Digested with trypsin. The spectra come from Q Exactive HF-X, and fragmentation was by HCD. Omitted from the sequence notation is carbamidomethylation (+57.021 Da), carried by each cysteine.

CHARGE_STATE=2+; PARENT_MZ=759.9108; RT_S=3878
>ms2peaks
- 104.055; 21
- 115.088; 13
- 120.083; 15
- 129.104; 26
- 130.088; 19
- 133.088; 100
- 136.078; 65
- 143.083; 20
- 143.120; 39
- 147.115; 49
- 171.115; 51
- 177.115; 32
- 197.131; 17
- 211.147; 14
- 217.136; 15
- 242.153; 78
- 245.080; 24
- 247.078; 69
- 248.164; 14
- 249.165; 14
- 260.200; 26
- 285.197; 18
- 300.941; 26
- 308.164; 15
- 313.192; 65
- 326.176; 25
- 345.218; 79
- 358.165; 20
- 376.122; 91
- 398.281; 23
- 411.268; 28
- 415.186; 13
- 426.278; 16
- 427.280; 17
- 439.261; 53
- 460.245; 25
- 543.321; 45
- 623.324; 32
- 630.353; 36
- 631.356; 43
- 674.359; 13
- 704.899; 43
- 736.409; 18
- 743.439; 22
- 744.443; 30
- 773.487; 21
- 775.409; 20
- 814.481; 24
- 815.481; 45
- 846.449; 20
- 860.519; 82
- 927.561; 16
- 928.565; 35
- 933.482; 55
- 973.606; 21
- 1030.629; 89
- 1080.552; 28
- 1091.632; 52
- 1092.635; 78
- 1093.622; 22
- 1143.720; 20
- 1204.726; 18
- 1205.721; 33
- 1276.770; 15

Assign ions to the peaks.
104.055  M immonium
120.083  F immonium
129.104  y(1)-H2O
130.088  y(1)-NH3
147.115  y(1)
260.200  y(2)
308.164  b(3)-H2O
326.176  b(3)
411.268  a(4)
439.261  b(4)
543.321  y(5)
674.359  y(6)
775.409  y(7)
846.449  y(8)
933.482  y(9)
1080.552  y(10)

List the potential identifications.
[Gln->pyro-Glu]-QTLLFSATMPDAIK
Reliability: 0.99
Likely co-fragmented peptide: GLAALYLAIGLDPTK (2+), giving b(2) 171.115, b(3) 242.153, y(2) 248.164, b(4) 313.192, y(3) 345.218, b(5) 426.278, y(4) 460.245, y(6) 630.353, y(7) 743.439, y(8) 814.481, y(9) 927.561